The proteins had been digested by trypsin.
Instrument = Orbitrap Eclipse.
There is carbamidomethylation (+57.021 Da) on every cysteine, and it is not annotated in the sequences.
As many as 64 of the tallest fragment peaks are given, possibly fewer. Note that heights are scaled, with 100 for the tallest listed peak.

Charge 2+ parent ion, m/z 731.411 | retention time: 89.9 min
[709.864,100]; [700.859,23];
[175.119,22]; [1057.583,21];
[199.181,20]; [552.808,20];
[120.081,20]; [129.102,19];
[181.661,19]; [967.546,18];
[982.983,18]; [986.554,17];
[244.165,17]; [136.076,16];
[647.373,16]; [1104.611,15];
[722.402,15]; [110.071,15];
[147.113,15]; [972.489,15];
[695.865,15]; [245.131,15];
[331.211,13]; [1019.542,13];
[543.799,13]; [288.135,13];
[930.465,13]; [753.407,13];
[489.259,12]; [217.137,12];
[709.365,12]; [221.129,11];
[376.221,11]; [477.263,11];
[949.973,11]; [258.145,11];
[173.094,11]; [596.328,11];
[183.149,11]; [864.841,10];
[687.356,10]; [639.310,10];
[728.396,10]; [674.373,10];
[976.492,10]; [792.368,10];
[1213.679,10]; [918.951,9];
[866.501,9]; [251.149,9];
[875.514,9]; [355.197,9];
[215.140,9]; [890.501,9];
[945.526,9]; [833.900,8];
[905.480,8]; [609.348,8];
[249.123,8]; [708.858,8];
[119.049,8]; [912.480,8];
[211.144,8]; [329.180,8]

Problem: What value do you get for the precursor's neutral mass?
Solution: First m/z − 1.00728, then × 2: 1460.807 Da.

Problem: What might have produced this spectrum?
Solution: MLLHTILTYTQK, 0.99

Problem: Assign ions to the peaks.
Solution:
| m/z | ion |
|---|---|
| 147.113 | y1 |
| 376.221 | y3 |
| 753.407 | y6 |
| 866.501 | y7 |
| 967.546 | y8 |
| 1104.611 | y9 |
| 552.808 | y9²⁺ |
| 609.348 | y10²⁺ |
| 245.131 | b2 |
| 596.328 | b5 |
| 543.799 | b9²⁺ |
| 129.102 | y1-H2O |
| 258.145 | y2-NH3 |
| 477.263 | b4-H2O |
| 217.137 | a2 |
| 722.402 | parent-H2O²⁺ |
| 110.071 | imm H |
| 136.076 | imm Y |

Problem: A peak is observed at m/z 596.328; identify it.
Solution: mz=596.328; ion=b5; description=the first 5 residues (MLLHT), charge 1+

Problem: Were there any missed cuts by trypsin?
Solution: No missed sites.

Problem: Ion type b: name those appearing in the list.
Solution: b2, b5 and b9.

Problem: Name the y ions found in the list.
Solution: y1, y3, y6, y7, y8, y9 and y10.